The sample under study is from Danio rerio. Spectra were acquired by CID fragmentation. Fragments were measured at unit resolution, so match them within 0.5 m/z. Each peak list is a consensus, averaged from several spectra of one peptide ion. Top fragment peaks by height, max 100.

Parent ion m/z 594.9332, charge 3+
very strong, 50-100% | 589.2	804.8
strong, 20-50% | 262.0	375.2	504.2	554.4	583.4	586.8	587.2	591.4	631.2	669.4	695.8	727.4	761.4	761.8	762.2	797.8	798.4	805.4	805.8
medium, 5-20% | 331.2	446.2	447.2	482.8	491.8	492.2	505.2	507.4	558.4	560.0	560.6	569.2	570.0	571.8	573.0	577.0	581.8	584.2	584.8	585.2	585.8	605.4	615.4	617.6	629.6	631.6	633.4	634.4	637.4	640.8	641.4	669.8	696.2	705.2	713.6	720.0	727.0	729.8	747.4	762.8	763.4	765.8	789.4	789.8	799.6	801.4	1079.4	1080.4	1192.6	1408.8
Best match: GMAADPEEYDLSELSR, near certain, 99%
Chemical formula: C74H115N19O30S
Share of listed intensity explained: 43%
Order not fixed by the main ion series: G1-M2, P6-E8, Y9-D10
Ion assignments: 262.0 [y2 +SR], 375.2 [y3 +L], 504.2 [y4 +E], 591.4 [y5 +S], 492.2 [y8^2 +YDL], 669.4 [y11^2 +PEE], 727.0 [y12^2 +D], 797.8 [y14^2 +AA], 331.2 [b4], 446.2 [b5 +D], 1079.4 [b10], 1192.6 [b11 +L], 705.2 [b13^2 +SE], 761.4 [b14^2 +L], 804.8 [b15^2 +S], 631.2 [b12-H2O^2], 695.8 [b13-H2O^2], 589.2 [precursor-H2O^3], 505.2 [y4+i], 1080.4 [b10+i]